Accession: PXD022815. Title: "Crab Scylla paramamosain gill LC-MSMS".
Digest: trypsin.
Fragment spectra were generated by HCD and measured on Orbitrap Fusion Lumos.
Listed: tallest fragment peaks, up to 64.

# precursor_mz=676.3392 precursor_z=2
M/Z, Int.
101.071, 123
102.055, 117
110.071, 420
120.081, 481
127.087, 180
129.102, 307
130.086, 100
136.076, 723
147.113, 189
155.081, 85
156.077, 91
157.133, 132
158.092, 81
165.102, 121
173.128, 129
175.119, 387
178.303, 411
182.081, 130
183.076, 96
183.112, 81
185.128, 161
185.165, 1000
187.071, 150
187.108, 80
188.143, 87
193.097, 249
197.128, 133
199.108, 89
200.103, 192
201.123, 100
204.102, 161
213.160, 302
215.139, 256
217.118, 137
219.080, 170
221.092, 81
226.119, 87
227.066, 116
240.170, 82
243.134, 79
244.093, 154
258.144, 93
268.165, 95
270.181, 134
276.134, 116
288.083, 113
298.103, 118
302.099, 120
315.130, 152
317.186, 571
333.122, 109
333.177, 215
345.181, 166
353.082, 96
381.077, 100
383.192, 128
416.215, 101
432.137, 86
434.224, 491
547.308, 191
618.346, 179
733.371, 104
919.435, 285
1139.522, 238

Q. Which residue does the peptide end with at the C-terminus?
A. Lysine [K].

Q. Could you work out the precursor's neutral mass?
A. The calculation (m/z − 1.00728) × 2 returns 1350.664 Da.

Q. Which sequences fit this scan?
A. LVGYGEDALTGEK, 99%

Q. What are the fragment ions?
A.
102.055 → imm E
129.102 → y1-H2O
130.086 → y1-NH3
136.076 → imm Y
147.113 → y1
185.165 → a2
213.160 → b2
258.144 → y2-H2O
270.181 → b3
302.099 → int. GED
333.177 → y3
416.215 → y4-H2O
434.224 → y4
547.308 → y5
618.346 → y6
733.371 → y7
919.435 → y9
1139.522 → y11

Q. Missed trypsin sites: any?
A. Zero.

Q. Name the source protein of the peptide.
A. Dipeptidyl peptidase 1 (O3P69_007585, A0AAW0UW75), residues 371 to 383.

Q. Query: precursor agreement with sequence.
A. Expected m/z 676.3406; deviation -2.1 ppm.

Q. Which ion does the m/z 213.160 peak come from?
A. The peak at m/z 213.160 is the ion b2, which here means the first 2 residues (LV), charge 1+.